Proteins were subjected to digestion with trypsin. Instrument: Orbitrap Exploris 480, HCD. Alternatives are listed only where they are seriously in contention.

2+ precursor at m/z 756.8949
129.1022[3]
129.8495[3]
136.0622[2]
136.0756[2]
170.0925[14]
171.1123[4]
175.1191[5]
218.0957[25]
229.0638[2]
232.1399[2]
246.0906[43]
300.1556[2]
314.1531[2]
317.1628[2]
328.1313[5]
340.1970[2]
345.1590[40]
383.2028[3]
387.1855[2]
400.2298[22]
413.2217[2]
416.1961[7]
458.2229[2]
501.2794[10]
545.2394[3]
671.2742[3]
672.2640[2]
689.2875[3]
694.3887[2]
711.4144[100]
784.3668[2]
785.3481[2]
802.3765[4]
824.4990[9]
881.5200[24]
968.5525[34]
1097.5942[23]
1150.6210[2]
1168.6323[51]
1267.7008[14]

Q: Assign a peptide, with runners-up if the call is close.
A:
1. NMVAESGLPITPAGR 0.99

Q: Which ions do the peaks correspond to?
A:
* 175.12 = y1
* 232.14 = y2
* 400.23 = y4
* 501.28 = y5
* 711.41 = y7
* 824.50 = y8
* 881.52 = y9
* 968.55 = y10
* 1097.59 = y11
* 1168.63 = y12
* 1267.70 = y13
* 246.09 = b2
* 345.16 = b3
* 416.20 = b4
* 545.24 = b5
* 689.29 = b7
* 802.38 = b8
* 383.20 = y4-NH3
* 694.39 = y7-NH3
* 1150.62 = y12-H2O
* 229.06 = b2-NH3
* 328.13 = b3-NH3
* 672.26 = b7-NH3
* 784.37 = b8-H2O
* 785.35 = b8-NH3
* 218.10 = a2
* 317.16 = a3
* 171.11 = internal VA
* 300.16 = internal VAE
* 387.19 = internal VAES

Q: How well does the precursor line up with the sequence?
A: The calculated m/z equals 756.8956; accordingly, the error equals -0.9 ppm.

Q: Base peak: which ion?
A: The m/z 711.4144 peak is y7, meaning the last 7 residues (PITPAGR), charge 1+.